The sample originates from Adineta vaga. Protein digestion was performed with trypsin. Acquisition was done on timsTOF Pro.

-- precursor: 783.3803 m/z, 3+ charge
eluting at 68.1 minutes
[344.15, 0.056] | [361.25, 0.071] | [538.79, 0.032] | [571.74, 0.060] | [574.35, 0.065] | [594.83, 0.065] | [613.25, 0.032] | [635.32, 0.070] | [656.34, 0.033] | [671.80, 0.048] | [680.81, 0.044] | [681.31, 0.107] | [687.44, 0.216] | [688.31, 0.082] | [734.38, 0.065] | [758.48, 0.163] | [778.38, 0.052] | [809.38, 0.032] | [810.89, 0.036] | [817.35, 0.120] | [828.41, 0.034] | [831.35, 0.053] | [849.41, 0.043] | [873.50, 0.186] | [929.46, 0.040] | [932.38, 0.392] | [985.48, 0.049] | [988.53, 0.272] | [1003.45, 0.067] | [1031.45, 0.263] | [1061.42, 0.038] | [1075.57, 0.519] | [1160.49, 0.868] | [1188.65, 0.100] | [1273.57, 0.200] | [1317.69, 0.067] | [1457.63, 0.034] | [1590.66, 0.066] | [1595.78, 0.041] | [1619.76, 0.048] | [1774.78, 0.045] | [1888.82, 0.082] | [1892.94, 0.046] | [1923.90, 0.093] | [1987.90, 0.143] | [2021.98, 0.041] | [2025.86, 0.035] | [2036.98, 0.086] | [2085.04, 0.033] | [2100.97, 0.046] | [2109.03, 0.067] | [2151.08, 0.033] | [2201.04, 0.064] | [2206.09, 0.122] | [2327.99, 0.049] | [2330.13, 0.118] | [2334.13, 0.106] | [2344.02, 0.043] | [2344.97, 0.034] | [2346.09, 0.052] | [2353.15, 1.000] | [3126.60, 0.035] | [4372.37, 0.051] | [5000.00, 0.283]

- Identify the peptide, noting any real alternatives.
  IRC(cam)EEEDVEISDDALNVLTK - confident

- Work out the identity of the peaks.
  EDV internal: 344.15
y3+: 361.25
b9-H2O++: 571.74
y5+: 574.35
y11++: 594.83
b11-H2O++: 671.80
b11++: 680.81
y6+: 687.44
b5+: 688.31
y7+: 758.48
b6+: 817.35
b14++: 831.35
y8+: 873.50
b7+: 932.38
y9+: 988.53
a8+: 1003.45
b8+: 1031.45
y10+: 1075.57
b9+: 1160.49
y11+: 1188.65
b10+: 1273.57
y12+: 1317.69
b12-H2O+: 1457.63
b13+: 1590.66
b15+: 1774.78
b16+: 1888.82
b17+: 1987.90
b18+: 2100.97

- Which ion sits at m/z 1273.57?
  The ion b10+ gives the peak at m/z 1273.57; it corresponds to the first 10 residues (IRCEEEDVEI), charge 1+.

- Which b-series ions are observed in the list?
  b5, b6, b7, b8, b9, b10, b11, b13, b14, b15, b16, b17 and b18.

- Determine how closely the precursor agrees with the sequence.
  The computed m/z is 783.3811; the error is therefore -1.0 ppm.

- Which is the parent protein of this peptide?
  RuvB-like helicase (XAT740_LOCUS36602, A0A815P9E4, Adineta ricciae), residues 372 to 391 (shared; other genes: 1).